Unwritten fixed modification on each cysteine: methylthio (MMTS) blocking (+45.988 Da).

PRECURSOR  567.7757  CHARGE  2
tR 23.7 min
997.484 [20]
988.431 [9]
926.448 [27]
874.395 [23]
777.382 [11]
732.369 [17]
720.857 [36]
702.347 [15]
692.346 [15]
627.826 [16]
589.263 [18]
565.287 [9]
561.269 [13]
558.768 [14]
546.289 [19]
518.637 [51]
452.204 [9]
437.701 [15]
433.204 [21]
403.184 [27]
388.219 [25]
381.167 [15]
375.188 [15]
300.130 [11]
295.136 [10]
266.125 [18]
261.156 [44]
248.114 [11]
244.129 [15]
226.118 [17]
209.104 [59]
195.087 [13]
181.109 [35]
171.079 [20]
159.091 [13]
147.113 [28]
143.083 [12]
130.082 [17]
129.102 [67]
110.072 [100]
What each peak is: 147.11 [y1 +K], 261.16 [y2 +N], 433.20 [y4 +GD], 546.29 [y5 +L], 732.37 [y6 +W], 926.45 [y8 +GH], 997.48 [y9 +A], 209.10 [b2 +HA], 266.13 [b3 +G], 403.18 [b4 +H], 589.26 [b5 +W], 295.14 [b5++], 702.35 [b6 +L], 874.40 [b8 +GD], 437.70 [b8++], 988.43 [b9 +N], 129.10 [y1-H2O], 244.13 [y2-NH3], 248.11 [b3-H2O], 181.11 [a2], 375.19 [a4], 561.27 [a5], 558.77 [prec-H2O++], 195.09 [internal GH], 381.17 [internal GHW], 452.20 [internal AGHW], 110.07 [immonium H], 159.09 [immonium W]
Top candidate: HAGHWLGDNK, probability 99%
Calculated monoisotopic mass: 1133.5366 Da | Share of listed intensity explained: 74% | Backbone bonds with an ion: 8 of 9 | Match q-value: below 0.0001 | Source protein: Uncharacterized protein (SIIL, A0A8V0Y3X9) | Species: Gallus gallus

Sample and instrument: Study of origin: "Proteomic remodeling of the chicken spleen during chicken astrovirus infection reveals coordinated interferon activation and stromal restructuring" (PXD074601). Sample source (organism): Gallus gallus. Sample details: strain: specific-pathogen-free White Leghorn; material: spleen; time: 4 days post-infection. Digestion was done with trypsin. The data come from Q Exactive.